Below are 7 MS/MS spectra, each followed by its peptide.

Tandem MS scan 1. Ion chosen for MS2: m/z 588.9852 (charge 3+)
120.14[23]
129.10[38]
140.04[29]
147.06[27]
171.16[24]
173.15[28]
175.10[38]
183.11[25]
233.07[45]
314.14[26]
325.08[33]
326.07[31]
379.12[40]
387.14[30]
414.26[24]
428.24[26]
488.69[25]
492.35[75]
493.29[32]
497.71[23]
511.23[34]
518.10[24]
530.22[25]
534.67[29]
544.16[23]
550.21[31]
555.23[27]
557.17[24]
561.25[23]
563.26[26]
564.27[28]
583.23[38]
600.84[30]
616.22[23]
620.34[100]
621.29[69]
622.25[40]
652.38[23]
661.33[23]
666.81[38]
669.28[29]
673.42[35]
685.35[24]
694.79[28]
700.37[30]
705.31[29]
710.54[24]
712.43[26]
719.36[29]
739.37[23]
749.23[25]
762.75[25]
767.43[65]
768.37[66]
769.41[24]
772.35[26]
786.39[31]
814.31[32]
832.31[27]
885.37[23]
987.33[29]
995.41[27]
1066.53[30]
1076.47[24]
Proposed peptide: VNKTEQAGGLFGALFGR
Assignment confidence: confident, 99%
Calculated monoisotopic mass: 1763.9319 Da | Explained intensity: 31%
Peak identities: 175.10 y_1 | 379.12 y_3 | 492.35 y_4 | 563.26 y_5 | 620.34 y_6 | 767.43 y_7 | 497.71 y_10^2 | 712.43 y_14^2 | 518.10 y_15^3 | 700.37 b_6 | 885.37 b_9 | 555.23 b_5-NH3 | 564.27 b_11-H2O^2 | 314.14 a_3 | 583.23 parent-H2O^3 | 120.14 immonium F | 493.29 y_4 M+1

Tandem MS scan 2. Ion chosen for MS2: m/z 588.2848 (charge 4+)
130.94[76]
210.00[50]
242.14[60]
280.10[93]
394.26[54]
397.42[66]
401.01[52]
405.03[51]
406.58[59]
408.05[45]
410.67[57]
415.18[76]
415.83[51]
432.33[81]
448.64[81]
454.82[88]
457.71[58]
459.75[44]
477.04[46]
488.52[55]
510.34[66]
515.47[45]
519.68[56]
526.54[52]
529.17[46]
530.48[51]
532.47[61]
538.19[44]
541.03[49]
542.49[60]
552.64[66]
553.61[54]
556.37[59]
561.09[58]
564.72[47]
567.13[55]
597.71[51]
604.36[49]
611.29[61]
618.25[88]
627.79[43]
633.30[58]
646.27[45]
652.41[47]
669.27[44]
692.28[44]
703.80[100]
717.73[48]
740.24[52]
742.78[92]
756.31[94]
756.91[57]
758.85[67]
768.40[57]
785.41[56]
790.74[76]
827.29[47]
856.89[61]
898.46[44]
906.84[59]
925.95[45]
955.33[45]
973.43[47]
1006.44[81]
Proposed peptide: LQPSLVDNTQNNHQDSHFQK
Assignment confidence: probable, 90%
Calculated monoisotopic mass: 2349.1098 Da | Explained intensity: 8%
Peak identities: 646.27 y_5 | 627.79 y_10^2 | 856.89 y_14^2 | 1006.44 y_17^2 | 242.14 b_2

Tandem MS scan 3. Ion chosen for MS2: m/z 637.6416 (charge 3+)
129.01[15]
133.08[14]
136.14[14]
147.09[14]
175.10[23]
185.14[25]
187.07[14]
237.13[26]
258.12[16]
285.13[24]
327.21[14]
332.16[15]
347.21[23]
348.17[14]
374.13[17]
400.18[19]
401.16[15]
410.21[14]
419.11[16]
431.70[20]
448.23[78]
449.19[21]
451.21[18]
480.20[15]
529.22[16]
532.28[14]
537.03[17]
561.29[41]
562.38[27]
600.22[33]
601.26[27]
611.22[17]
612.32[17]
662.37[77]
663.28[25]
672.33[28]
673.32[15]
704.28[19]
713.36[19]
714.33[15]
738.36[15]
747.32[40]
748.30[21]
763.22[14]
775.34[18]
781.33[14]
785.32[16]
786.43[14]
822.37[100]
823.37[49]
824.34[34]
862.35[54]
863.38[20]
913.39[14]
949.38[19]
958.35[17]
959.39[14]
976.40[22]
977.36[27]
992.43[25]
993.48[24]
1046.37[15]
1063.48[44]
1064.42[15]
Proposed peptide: VHYEAM[Oxidation]ATGLC[Carbamidomethyl]TITTAR
Assignment confidence: confident, 99%
Calculated monoisotopic mass: 1909.9026 Da | Explained intensity: 46%
Peak identities: 175.10 y_1 | 347.21 y_3 | 448.23 y_4 | 561.29 y_5 | 662.37 y_6 | 822.37 y_7 | 992.43 y_9 | 237.13 b_2 | 400.18 b_3 | 529.22 b_4 | 600.22 b_5 | 747.32 b_6 | 374.13 b_6^2 | 976.40 b_9 | 451.21 b_8-H2O^2 | 958.35 b_9-H2O | 136.14 immonium Y | 449.19 y_4 M+1 | 663.28 y_6 M+1 | 748.30 b_6 M+1 | 823.37 y_7 M+1

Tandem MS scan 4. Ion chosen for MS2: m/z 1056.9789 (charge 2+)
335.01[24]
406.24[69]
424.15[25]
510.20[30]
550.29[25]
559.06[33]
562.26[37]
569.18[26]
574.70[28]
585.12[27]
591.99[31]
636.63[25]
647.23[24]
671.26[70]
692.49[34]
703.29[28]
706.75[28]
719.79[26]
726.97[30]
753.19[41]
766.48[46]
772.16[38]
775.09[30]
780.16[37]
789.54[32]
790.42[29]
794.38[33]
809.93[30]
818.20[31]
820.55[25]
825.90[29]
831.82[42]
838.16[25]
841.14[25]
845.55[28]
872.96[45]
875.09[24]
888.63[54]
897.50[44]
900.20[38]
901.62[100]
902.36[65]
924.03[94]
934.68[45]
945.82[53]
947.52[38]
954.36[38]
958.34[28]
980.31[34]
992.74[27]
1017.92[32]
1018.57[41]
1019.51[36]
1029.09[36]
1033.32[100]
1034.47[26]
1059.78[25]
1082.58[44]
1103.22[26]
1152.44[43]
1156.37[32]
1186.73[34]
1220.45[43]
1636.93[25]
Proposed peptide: EPNTYTTQM[Oxidation]ELNIDNTGR
Assignment confidence: probable, 90%
Calculated monoisotopic mass: 2111.9430 Da | Explained intensity: 10%
Peak identities: 562.26 y_5 | 789.54 y_7 | 902.36 y_8 | 992.74 y_17^2 | 1082.58 b_9 | 424.15 b_4-H2O

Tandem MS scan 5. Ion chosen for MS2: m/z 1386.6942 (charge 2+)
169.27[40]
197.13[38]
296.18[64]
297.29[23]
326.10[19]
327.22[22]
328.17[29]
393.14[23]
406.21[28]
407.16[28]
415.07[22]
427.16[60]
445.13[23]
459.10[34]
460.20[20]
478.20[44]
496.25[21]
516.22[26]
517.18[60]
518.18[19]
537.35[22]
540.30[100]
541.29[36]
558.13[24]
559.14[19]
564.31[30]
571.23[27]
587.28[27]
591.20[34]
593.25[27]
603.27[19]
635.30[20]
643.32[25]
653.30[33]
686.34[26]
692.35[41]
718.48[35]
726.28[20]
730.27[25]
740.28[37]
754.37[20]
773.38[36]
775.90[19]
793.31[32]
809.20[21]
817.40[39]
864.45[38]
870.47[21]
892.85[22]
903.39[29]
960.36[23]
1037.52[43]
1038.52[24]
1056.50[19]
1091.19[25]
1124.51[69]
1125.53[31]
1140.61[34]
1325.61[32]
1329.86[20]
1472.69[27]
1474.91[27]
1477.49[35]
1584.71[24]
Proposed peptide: GGFEPVVMLLADAGYQPYATTIETTK
Assignment confidence: probable, 90%
Calculated monoisotopic mass: 2771.3728 Da | Explained intensity: 22%
Peak identities: 478.20 y_4 | 591.20 y_5 | 692.35 y_6 | 793.31 y_7 | 864.45 y_8 | 1124.51 y_10 | 1472.69 y_13 | 1329.86 y_24^2 | 587.28 b_6 | 686.34 b_7 | 817.40 b_8 | 1125.53 y_10 M+1

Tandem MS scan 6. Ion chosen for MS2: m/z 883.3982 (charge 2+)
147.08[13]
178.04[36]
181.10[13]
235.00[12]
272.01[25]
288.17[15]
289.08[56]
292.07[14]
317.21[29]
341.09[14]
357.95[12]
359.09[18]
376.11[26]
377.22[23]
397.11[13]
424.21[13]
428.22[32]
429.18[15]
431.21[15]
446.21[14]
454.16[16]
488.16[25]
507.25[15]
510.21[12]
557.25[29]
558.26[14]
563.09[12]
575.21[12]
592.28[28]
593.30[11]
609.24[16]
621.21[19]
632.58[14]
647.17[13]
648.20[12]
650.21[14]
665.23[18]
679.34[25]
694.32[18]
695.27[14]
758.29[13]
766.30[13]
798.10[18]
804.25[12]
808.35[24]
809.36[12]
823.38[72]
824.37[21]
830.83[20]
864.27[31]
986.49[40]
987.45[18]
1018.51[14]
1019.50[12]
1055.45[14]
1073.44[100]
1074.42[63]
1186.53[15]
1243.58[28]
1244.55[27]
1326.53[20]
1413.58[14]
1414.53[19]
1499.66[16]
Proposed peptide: C[Carbamidomethyl]QSM[Oxidation]GISYGSSFQGIK
Assignment confidence: confident, 99%
Calculated monoisotopic mass: 1764.7811 Da | Explained intensity: 51%
Peak identities: 147.08 y_1 | 317.21 y_3 | 592.28 y_5 | 679.34 y_6 | 766.30 y_7 | 823.38 y_8 | 986.49 y_9 | 1073.44 y_10 | 1186.53 y_11 | 1243.58 y_12 | 289.08 b_2 | 376.11 b_3 | 428.22 y_4-NH3 | 1055.45 y_10-H2O | 272.01 b_2-NH3 | 359.09 b_3-NH3 | 563.09 b_5-NH3 | 665.23 a_6 | 593.30 y_5 M+1 | 824.37 y_8 M+1 | 987.45 y_9 M+1 | 1074.42 y_10 M+1 | 1244.55 y_12 M+1

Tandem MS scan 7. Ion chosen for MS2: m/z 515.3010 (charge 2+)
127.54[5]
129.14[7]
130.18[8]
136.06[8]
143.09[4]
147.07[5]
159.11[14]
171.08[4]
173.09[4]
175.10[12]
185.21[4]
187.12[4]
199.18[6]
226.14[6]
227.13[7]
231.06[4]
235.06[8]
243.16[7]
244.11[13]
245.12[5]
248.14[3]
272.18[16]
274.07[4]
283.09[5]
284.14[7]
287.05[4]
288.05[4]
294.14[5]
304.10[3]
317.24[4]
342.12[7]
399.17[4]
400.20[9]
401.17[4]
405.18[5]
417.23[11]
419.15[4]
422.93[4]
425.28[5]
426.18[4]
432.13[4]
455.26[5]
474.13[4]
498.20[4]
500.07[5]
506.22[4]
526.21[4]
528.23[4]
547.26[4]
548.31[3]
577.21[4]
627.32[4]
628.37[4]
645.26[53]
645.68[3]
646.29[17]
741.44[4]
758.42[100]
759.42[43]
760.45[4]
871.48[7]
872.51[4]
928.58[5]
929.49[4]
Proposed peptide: TGILEVLER
Assignment confidence: confident, 99%
Calculated monoisotopic mass: 1028.5866 Da | Explained intensity: 56%
Peak identities: 175.10 y_1 | 304.10 y_2 | 417.23 y_3 | 645.26 y_5 | 758.42 y_6 | 871.48 y_7 | 928.58 y_8 | 159.11 b_2 | 272.18 b_3 | 400.20 y_3-NH3 | 498.20 y_4-H2O | 627.32 y_5-H2O | 741.44 y_6-NH3 | 244.11 a_3 | 759.42 y_6 M+1 | 872.51 y_7 M+1

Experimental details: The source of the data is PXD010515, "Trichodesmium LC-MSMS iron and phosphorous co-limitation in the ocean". The sample is from Trichodesmium erythraeum IMS101. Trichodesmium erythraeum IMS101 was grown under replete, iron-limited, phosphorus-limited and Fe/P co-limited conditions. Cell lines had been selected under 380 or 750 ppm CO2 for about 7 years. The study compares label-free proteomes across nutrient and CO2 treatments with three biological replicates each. Sample conditions: strain: IMS101. Enzymatic digestion was performed using trypsin. Instrument: Orbitrap Fusion. Fragment masses are of low resolution, good to about 0.5 m/z.